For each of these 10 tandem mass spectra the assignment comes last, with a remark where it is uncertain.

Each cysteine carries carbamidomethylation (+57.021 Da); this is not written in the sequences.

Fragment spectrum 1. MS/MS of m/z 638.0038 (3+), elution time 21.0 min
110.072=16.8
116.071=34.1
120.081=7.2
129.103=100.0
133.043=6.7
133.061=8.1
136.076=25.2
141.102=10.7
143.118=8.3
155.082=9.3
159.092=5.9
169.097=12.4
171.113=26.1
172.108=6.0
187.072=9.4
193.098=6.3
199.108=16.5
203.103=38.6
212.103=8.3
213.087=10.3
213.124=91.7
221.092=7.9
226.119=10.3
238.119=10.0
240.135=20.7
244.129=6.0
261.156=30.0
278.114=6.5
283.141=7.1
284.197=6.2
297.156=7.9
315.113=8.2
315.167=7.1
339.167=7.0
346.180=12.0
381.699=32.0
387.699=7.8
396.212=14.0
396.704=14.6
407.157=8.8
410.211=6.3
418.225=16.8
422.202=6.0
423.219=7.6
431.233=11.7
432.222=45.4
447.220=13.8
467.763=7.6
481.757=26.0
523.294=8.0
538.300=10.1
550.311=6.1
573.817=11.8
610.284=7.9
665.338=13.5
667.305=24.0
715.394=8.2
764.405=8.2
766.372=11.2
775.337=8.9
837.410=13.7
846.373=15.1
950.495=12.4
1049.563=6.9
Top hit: TPDKVNHAVLAVGYGEKN, probability 0.99
Mods: none | Mass error: +2.4 ppm | Matched intensity: 38% | Protein match: Pro-cathepsin H (CTSH, P09668)
Labelled peaks:
133.06 → y1
261.16 → y2
447.22 → y4
610.28 → y5
667.31 → y6
766.37 → y7
837.41 → y8
950.50 → y9
1049.56 → y10
199.11 → b2
396.70 → b7^2+
432.22 → b8^2+
481.76 → b9^2+
538.30 → b10^2+
573.82 → b11^2+
244.13 → y2-17
387.70 → b7-18^2+
423.22 → b8-18^2+
171.11 → a2
278.11 → int. GYG
284.20 → int. AVL
297.16 → int. GEK-18
315.17 → int. GEK
407.16 → int. GYGE
110.07 → imm(H)
136.08 → imm(Y)

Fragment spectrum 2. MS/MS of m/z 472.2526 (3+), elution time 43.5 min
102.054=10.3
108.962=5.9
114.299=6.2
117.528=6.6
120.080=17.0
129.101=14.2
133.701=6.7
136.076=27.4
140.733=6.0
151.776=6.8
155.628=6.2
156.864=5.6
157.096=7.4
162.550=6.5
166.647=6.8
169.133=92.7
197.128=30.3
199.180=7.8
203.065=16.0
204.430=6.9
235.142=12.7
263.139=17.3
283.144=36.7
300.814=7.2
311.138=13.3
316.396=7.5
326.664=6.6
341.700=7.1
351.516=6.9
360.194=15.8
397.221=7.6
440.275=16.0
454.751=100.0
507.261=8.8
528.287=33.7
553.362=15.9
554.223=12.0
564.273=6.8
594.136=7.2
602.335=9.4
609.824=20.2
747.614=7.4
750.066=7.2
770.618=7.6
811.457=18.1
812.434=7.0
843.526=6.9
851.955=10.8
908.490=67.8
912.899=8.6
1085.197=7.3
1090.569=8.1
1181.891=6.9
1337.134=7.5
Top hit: PVYFPEELHRK, probability 0.99
Mods: none | Mass error: -3.2 ppm | Matched intensity: 67% | Protein match: Heme oxygenase 1 (HMOX1, P09601)
Labelled peaks:
440.28 → y3
553.36 → y4
341.70 → y5^2+
811.46 → y6
908.49 → y7
454.75 → y7^2+
528.29 → y8^2+
609.82 → y9^2+
197.13 → b2
360.19 → b3
507.26 → b4
129.10 → y1-18
397.22 → y6-18^2+
169.13 → a2
263.14 → int. VY
283.14 → int. YF-28
311.14 → int. YF
120.08 → imm(F)
136.08 → imm(Y)

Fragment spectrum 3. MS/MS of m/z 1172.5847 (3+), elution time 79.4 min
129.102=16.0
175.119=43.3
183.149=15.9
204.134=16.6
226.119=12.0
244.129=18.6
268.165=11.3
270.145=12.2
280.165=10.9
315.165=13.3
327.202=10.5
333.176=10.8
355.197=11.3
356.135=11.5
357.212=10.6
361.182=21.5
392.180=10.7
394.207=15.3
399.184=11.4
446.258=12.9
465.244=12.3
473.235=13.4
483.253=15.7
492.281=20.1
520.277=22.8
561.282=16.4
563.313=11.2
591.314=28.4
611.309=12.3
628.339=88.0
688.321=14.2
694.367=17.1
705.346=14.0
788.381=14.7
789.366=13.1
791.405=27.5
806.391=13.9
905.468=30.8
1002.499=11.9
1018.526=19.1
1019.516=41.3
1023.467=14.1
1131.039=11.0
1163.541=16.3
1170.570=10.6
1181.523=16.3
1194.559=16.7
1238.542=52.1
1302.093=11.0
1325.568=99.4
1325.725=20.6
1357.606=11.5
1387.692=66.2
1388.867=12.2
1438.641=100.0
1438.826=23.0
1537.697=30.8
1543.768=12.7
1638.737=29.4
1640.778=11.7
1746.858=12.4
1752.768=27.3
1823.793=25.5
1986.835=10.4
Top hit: [Acetyl]-IMKCDVDIRKDLYANTVLSGGTTMYPGIADR, probability 0.60
Labelled peaks:
175.12 → y1
361.18 → y3
628.34 → y6
791.41 → y7
789.37 → b6
611.31 → y6-17
1163.54 → y11-18
1746.86 → b14-17

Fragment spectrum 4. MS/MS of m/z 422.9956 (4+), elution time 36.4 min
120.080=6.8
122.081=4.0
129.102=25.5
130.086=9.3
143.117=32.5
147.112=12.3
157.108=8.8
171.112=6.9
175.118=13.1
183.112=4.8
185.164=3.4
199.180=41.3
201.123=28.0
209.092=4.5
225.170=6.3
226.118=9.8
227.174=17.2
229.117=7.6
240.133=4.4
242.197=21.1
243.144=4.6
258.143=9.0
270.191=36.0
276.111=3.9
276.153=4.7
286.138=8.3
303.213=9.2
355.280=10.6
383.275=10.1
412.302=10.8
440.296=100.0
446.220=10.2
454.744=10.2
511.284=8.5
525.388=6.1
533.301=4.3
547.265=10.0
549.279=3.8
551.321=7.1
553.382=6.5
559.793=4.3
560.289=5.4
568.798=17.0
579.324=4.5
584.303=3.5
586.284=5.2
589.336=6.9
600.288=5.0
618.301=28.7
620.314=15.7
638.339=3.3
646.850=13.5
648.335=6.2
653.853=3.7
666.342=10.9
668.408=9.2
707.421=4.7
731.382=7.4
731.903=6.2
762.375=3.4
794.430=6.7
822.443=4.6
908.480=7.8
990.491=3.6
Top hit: RIIGIDLNKDKFEK, probability 0.99
Mods: none | Mass error: -5.2 ppm | Matched intensity: 71% | Protein match: All-trans-retinol dehydrogenase [NAD(+)] ADH7 (ADH7, P40394)
Labelled peaks:
147.11 → y1
276.15 → y2
551.32 → y4
666.34 → y5
794.43 → y6
908.48 → y7
454.74 → y7^2+
511.28 → y8^2+
568.80 → y9^2+
653.85 → y11^2+
270.19 → b2
383.28 → b3
440.30 → b4
553.38 → b5
668.41 → b6
707.42 → b12^2+
129.10 → y1-18
130.09 → y1-17
258.14 → y2-18
533.30 → y4-18
648.34 → y5-18
559.79 → y9-18^2+
560.29 → y9-17^2+
242.20 → a2
355.28 → a3
412.30 → a4
525.39 → a5
143.12 → int. IG-28
171.11 → int. IG
199.18 → int. II-28
201.12 → int. ID-28
227.17 → int. II
229.12 → int. ID
243.14 → int. NK
286.14 → int. GID
120.08 → imm(F)

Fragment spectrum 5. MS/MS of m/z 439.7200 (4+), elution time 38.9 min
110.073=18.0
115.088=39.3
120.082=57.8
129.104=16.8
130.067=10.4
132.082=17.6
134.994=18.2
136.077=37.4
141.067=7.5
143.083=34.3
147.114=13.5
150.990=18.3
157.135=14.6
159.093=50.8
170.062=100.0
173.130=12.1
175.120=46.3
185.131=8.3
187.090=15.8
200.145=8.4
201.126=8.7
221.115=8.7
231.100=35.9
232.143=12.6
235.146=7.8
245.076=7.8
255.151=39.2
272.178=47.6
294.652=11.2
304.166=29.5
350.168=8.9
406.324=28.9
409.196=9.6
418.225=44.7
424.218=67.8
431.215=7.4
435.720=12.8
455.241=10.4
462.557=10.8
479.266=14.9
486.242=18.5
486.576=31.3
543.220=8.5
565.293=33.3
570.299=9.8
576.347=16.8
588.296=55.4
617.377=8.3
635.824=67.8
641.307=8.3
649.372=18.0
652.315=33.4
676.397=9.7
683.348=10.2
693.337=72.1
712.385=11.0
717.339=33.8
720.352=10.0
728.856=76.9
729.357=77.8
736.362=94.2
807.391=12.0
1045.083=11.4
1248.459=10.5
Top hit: WIADNRPSVEFHER, probability 0.99
Mods: none | Mass error: +1.2 ppm | Matched intensity: 46% | Protein match: WW domain-binding protein 4 (WBP4, O75554)
Labelled peaks:
175.12 → y1
304.17 → y2
221.12 → y3^2+
588.30 → y4
294.65 → y4^2+
717.34 → y5
635.82 → y10^2+
424.22 → y10^3+
693.34 → y11^2+
462.56 → y11^3+
728.86 → y12^2+
486.24 → b4
350.17 → y5-18^2+
720.35 → y12-17^2+
272.18 → a2
455.24 → int. NRPS
110.07 → imm(H)
120.08 → imm(F)
159.09 → imm(W)
729.36 → y12^2+ isotope

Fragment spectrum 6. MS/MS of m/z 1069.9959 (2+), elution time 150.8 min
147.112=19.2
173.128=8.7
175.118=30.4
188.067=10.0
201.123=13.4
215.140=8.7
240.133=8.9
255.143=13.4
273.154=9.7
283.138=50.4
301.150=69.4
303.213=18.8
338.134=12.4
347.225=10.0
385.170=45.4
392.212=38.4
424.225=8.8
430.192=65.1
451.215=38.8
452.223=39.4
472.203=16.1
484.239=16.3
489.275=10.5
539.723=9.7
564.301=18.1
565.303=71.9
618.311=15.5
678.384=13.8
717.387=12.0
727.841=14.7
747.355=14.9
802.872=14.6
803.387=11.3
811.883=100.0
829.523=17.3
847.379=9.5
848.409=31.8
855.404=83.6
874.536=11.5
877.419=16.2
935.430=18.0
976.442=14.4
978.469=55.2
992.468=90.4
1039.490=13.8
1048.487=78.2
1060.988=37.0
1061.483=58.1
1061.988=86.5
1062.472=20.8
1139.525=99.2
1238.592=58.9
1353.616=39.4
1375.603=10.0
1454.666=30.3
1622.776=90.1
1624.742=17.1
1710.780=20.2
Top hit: [Carbamyl]-GSLESPATDVFGSTEEGEKR, probability 0.99
Mods: carbamylation on the N-terminus | Mass error: +0.4 ppm | Matched intensity: 66% | Protein match: 26S proteasome non-ATPase regulatory subunit 12 (PSMD12, O00232)
Labelled peaks:
175.12 → y1
303.21 → y2
489.28 → y4
618.31 → y5
747.36 → y6
848.41 → y7
935.43 → y8
992.47 → y9
1139.53 → y10
1238.59 → y11
1353.62 → y12
1454.67 → y13
727.84 → y13^2+
1622.78 → y15
811.88 → y15^2+
855.40 → y16^2+
188.07 → b2
301.15 → b3
430.19 → b4
802.87 → y15-18^2+
283.14 → b3-18
273.15 → a3
1060.99 → p-18^2+
1061.48 → p-17^2+
173.13 → int. SL-28
201.12 → int. SL
385.17 → int. ESPA
484.24 → int. PATDV
1061.99 → p-17^2+ isotope

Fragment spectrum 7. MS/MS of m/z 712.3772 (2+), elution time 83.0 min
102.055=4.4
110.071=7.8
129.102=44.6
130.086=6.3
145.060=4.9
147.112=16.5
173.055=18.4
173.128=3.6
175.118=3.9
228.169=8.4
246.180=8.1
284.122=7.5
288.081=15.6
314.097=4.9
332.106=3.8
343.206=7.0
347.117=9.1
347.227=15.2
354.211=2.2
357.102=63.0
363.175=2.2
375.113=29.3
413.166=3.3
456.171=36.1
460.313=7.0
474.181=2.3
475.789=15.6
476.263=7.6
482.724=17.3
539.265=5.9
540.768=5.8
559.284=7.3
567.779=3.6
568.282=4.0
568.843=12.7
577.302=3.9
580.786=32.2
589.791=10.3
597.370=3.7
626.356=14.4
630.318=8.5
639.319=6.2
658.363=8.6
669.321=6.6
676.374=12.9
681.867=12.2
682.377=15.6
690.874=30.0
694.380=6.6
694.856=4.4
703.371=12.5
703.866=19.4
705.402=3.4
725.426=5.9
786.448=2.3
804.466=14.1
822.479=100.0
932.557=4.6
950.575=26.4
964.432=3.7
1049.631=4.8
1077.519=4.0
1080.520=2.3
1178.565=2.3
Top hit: [Carbamyl]-EDSVKPGAHLTVK, probability 0.99
Mods: carbamylation on the N-terminus | Mass error: -4.8 ppm | Matched intensity: 79% | Protein match: Heterogeneous nuclear ribonucleoprotein A3 (HNRNPA3, P51991)
Labelled peaks:
147.11 → y1
246.18 → y2
347.23 → y3
460.31 → y4
597.37 → y5
725.43 → y7
822.48 → y8
950.58 → y9
475.79 → y9^2+
1049.63 → y10
568.84 → y11^2+
626.36 → y12^2+
173.06 → b1
288.08 → b2
375.11 → b3
474.18 → b4
964.43 → b9
482.72 → b9^2+
1077.52 → b10
539.27 → b10^2+
1178.57 → b11
589.79 → b11^2+
639.32 → b12^2+
129.10 → y1-18
130.09 → y1-17
228.17 → y2-18
354.21 → y7-18^2+
804.47 → y8-18
932.56 → y9-18
357.10 → b3-18
456.17 → b4-18
580.79 → b11-18^2+
630.32 → b12-18^2+
145.06 → a1
347.12 → a3
703.37 → p-18^2+
703.87 → p-17^2+
363.18 → int. PGAH
577.30 → int. PGAHLT
102.06 → imm(E)
110.07 → imm(H)

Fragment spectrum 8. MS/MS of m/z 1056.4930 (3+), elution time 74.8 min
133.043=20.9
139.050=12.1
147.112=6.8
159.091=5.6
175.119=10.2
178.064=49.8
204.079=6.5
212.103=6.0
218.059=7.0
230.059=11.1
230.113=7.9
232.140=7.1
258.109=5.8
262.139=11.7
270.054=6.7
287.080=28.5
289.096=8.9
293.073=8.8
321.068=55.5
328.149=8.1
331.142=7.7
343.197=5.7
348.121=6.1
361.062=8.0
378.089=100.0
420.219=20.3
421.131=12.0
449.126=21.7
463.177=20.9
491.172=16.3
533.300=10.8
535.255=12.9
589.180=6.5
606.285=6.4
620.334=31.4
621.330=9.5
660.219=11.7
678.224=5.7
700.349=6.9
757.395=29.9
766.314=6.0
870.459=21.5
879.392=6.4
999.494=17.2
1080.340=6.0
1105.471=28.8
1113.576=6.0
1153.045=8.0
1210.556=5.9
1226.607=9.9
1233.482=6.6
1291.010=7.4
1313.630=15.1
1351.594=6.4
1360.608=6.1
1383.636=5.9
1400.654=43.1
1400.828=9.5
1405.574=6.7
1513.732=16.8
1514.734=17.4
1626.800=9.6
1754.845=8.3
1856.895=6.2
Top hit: CCGAGTAADTDMTTQLISSNLELHSLSTGR, probability 0.90
Mods: only the fixed ones | Mass error: +7.7 ppm | Matched intensity: 42% | Protein match: Proteasome subunit beta type-7 (PSMB7, Q99436)
Labelled peaks:
175.12 → y1
232.14 → y2
420.22 → y4
533.30 → y5
620.33 → y6
757.40 → y7
321.07 → b2
378.09 → b3
449.13 → b4
589.18 → b6-18
660.22 → b7-18
133.04 → a1
293.07 → a2
421.13 → a4
212.10 → int. AGT-18
230.11 → int. AGT
258.11 → int. AAD
289.10 → int. CGA
343.20 → int. TQL
348.12 → int. TDM

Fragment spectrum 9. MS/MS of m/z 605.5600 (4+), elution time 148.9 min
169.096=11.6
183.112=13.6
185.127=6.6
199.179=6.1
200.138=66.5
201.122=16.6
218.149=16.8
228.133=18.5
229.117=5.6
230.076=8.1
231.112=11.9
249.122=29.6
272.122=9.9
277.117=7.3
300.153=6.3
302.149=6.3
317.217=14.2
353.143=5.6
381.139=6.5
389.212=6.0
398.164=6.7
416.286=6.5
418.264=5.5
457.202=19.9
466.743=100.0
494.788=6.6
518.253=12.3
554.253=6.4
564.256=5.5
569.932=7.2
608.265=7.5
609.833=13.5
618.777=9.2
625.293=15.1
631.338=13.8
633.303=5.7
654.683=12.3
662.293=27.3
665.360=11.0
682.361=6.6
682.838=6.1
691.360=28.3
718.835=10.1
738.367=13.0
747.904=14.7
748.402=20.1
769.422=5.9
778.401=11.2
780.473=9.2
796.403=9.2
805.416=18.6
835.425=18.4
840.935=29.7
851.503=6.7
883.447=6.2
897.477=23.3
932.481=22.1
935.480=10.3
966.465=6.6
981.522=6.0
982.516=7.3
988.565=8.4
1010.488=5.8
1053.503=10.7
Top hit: NIDNPALADIYTEHAHQVVVAK isolated at M+1, probability 0.85
Mods: none | Matched intensity: 50% | Protein match: WD repeat-containing protein 1 (WDR1, O75083)
Labelled peaks:
218.15 → y2
317.22 → y3
416.29 → y4
780.47 → y7
851.50 → y8
988.57 → y9
494.79 → y9^2+
609.83 → y11^2+
691.36 → y12^2+
747.90 → y13^2+
805.42 → y14^2+
840.94 → y15^2+
897.48 → y16^2+
981.52 → y18^2+
654.68 → y18^3+
228.13 → b2
457.20 → b4
554.25 → b5
625.29 → b6
201.12 → y2-17
682.36 → y12-18^2+
608.27 → b6-17
200.14 → a2
169.10 → int. PA
185.13 → int. AL
229.12 → int. ID
230.08 → int. DN
300.15 → int. LAD
398.16 → int. DNPA
748.40 → y13^2+ isotope

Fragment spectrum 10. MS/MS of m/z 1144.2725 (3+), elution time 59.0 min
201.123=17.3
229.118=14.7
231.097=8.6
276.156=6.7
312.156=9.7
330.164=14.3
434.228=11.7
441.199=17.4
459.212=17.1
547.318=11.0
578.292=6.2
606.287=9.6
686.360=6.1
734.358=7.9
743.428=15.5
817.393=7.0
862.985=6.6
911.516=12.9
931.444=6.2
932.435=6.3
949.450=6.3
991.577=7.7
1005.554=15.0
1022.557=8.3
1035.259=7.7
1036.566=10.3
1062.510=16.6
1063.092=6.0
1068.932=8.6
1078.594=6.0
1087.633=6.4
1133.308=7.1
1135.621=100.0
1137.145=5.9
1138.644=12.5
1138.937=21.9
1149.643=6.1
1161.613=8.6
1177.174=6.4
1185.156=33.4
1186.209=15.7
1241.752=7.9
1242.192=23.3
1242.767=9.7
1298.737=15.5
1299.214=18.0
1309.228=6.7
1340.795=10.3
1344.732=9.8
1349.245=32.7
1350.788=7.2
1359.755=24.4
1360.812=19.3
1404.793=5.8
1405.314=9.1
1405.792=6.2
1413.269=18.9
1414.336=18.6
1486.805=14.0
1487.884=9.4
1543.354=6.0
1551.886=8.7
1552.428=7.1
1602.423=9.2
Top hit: DLTEFQTNLVPYPRIHFPLATYAPVISAEK, probability 0.99
Mods: none | Mass error: -0.5 ppm | Matched intensity: 52%
Labelled peaks:
276.16 → y2
434.23 → y4
547.32 → y5
743.43 → y7
1078.59 → y10
1359.76 → y13
1005.55 → y18^2+
1135.62 → y20^2+
1185.16 → y21^2+
1298.74 → y23^2+
1349.25 → y24^2+
1413.27 → y25^2+
1486.81 → y26^2+
229.12 → b2
330.16 → b3
459.21 → b4
606.29 → b5
1062.51 → b9
312.16 → b3-18
441.20 → b4-18
201.12 → a2
231.10 → int. TE

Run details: The sample was prepared from Homo sapiens. Fragmentation was done with HCD.